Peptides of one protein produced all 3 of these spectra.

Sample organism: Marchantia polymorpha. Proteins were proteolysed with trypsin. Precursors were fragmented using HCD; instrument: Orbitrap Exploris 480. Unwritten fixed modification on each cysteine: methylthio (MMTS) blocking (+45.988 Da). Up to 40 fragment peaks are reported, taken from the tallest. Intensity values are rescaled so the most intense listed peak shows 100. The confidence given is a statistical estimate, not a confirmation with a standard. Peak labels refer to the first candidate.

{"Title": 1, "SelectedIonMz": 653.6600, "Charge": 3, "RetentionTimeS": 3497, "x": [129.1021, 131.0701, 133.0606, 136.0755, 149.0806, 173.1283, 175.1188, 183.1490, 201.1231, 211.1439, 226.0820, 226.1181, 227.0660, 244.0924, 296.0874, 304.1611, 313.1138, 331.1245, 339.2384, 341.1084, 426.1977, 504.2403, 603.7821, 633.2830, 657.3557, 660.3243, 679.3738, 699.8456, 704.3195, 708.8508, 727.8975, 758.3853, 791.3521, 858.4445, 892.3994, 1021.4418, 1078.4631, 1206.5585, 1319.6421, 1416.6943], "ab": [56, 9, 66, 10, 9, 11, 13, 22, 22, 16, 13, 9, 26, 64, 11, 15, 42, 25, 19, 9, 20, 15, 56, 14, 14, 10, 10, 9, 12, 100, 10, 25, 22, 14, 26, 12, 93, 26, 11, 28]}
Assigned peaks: 175.1188 = y1 +R, 304.1611 = y2 +E, 504.2403 = y4 +AE, 633.2830 = y5 +E, 704.3195 = y6 +A, 791.3521 = y7 +S, 892.3994 = y8 +T, 1021.4418 = y9 +E, 1078.4631 = y10 +G, 1206.5585 = y11 +K, 603.7821 = y11^2, 1319.6421 = y12 +L, 660.3243 = y12^2, 1416.6943 = y13 +P, 708.8508 = y13^2, 758.3853 = y14^2 +V, 858.4445 = y16^2 +SL, 244.0924 = b2 +DQ, 331.1245 = b3 +S, 699.8456 = y13-H2O^2, 226.0820 = b2-H2O, 227.0660 = b2-NH3, 313.1138 = b3-H2O, 426.1977 = b4-H2O, 173.1283 = internal SL-CO, 183.1490 = internal PL-CO, 201.1231 = internal SL, 211.1439 = internal PL, 339.2384 = internal PLK
First choice: DQSLVPLKGETSAEAEER - firm, 99%

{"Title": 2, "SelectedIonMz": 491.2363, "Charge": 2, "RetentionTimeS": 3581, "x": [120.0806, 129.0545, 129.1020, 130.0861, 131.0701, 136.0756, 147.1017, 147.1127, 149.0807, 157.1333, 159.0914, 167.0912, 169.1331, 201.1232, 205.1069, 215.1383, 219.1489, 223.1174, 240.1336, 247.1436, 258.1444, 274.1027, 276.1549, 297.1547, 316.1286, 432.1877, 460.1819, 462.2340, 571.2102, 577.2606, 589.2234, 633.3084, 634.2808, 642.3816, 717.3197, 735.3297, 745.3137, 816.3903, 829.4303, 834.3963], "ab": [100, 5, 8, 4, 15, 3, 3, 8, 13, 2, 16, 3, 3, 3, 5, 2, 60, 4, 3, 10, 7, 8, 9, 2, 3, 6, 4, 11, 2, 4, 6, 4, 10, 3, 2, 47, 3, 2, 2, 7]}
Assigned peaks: 147.1127 = y1 +K, 276.1549 = y2 +E, 462.2340 = y3 +W, 577.2606 = y4 +D, 634.2808 = y5 +G, 735.3297 = y6 +T, 834.3963 = y7 +V, 247.1436 = b2 +FV, 129.1020 = y1-H2O, 130.0861 = y1-NH3, 258.1444 = y2-H2O, 717.3197 = y6-H2O, 816.3903 = y7-H2O, 219.1489 = a2, 201.1232 = internal VT, 274.1027 = internal TGD, 316.1286 = internal WE, 460.1819 = internal TGDW, 120.0806 = imm(F), 159.0914 = imm(W)
First choice: FVTGDWEK - firm, 99%

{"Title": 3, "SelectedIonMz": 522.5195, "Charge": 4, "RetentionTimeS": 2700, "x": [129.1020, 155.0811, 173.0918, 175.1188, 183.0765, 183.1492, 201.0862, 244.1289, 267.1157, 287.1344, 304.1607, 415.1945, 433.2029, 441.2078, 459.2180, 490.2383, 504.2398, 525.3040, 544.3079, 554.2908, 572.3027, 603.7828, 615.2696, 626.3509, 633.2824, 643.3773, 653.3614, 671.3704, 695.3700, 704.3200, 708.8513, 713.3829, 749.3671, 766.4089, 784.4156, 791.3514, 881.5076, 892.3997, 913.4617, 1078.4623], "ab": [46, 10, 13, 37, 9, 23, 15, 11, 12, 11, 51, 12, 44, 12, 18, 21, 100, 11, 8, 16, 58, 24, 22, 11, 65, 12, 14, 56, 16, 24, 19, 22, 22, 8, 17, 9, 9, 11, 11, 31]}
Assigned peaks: 175.1188 = y1 +R, 304.1607 = y2 +E, 433.2029 = y3 +E, 504.2398 = y4 +A, 633.2824 = y5 +E, 704.3200 = y6 +A, 791.3514 = y7 +S, 892.3997 = y8 +T, 1078.4623 = y10 +GE, 603.7828 = y11^2 +K, 708.8513 = y13^2 +PL, 244.1289 = b2 +KD, 459.2180 = b4 +QS, 572.3027 = b5 +L, 671.3704 = b6 +V, 881.5076 = b8 +PL, 287.1344 = y2-NH3, 415.1945 = y3-H2O, 615.2696 = y5-H2O, 913.4617 = y17-H2O^2, 441.2078 = b4-H2O, 554.2908 = b5-H2O, 653.3614 = b6-H2O, 525.3040 = b10-NH3^2, 544.3079 = a5, 643.3773 = a6, 173.0918 = internal AE-CO, 183.0765 = internal AE-H2O, 201.0862 = internal AE, 626.3509 = internal PLKGET
First choice: KDQSLVPLKGETSAEAEER - firm, 99%

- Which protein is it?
  Bms1-type G domain-containing protein (AXG93_3265s1030, A0A176VMA5).

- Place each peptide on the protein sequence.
  FVTGDWEK (770-777), KDQSLVPLKGETSAEAEER (819-837), DQSLVPLKGETSAEAEER (820-837).

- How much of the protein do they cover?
  Of 1458 residues, they cover 27 (2%).